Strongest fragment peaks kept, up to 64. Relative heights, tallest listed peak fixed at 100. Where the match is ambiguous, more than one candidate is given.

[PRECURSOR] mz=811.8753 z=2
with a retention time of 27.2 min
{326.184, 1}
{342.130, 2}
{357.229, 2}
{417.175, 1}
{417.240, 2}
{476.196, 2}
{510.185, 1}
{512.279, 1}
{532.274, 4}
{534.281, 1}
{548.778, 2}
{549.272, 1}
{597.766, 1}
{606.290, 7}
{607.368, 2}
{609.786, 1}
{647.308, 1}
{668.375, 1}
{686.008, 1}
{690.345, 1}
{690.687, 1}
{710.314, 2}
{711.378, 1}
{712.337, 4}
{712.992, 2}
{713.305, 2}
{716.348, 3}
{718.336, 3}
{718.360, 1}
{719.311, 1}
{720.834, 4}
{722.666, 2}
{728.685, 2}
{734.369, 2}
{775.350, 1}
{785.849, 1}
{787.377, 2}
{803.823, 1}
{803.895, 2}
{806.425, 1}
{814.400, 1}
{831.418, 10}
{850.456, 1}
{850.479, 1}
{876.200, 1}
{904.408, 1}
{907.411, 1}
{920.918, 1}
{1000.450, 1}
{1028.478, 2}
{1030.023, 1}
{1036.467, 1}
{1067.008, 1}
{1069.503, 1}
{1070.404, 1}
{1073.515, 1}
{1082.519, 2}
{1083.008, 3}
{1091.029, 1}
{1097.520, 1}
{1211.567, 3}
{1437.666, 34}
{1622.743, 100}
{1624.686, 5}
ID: GQPEN(deam)GAHLADDLER
Match confidence: fair
Measured neutral mass: 1621.736 Da
Peak assignments: {"417.240": "y3+ +LER", "532.274": "y4+ +D", "647.308": "y5+ +D", "718.336": "y6+ +A", "831.418": "y7+ +L", "548.778": "y10++ +GAH", "1211.567": "y11+ +N(deam)", "606.290": "y11++", "1437.666": "y13+ +PE", "814.400": "y7-NH3+", "597.766": "y11-NH3++", "510.185": "b5-NH3+", "1622.743": "precursor+", "342.130": "internal PEN(deam)"}

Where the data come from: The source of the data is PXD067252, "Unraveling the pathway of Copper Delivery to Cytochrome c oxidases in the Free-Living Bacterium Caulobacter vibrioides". The sample material stems from Caulobacter vibrioides NA1000. Sample details: strain: NA1000; material: whole cells. The sample was digested using trypsin. The peptides were measured on timsTOF Pro.